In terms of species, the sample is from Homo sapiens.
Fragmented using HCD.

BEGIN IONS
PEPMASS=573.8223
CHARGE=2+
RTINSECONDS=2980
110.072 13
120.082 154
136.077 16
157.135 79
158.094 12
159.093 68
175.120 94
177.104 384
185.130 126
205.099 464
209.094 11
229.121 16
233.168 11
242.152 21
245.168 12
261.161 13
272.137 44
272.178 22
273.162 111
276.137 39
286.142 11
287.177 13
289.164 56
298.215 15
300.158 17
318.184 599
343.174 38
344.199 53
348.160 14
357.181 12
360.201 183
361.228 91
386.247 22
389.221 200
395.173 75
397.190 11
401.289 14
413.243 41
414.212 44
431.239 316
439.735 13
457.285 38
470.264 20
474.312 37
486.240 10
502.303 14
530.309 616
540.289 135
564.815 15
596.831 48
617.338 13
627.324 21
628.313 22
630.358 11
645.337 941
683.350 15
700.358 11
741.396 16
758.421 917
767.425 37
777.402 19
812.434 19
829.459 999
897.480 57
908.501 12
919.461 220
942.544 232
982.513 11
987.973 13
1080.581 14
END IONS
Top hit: GFLALDVAANR [0.99]
Calculated monoisotopic mass: 1145.6193 Da | Source protein: Uncharacterized protein KIAA2013 (KIAA2013, Q8IYS2) | Organism: Homo sapiens
Ion assignments: 829.459 [y8] | 645.337 [y6] | 758.421 [y7] | 530.309 [y5] | 318.184 [b3] | 205.099 [b2] | 177.104 [a2] | 431.239 [y4] | 942.544 [y9] | 389.221 [b4] | 360.201 [y3] | 120.082 [Imm-F] | 185.130 [internal LA] | 175.120 [y1] | 361.228 [a4] | 157.135 [internal LA-CO] | 289.164 [y2] | 414.212 [y4-NH3] | 272.137 [y2-NH3] | 413.243 [internal LALD] | 343.174 [y3-NH3] | 474.312 [a5] | 628.313 [y6-NH3] | 627.324 [y6-H2O] | 242.152 [internal VAA] | 812.434 [y8-NH3] | 300.158 [internal ALD] | 741.396 [y7-NH3] | 229.121 [internal LD] | 564.815 [p-H2O++] | 298.215 [internal LAL] | 502.303 [b5] | 617.338 [b6] | 261.161 [internal FL] | 158.094 [y1-NH3] | 357.181 [internal DVAA] | 286.142 [internal DVA] | 233.168 [internal FL-CO]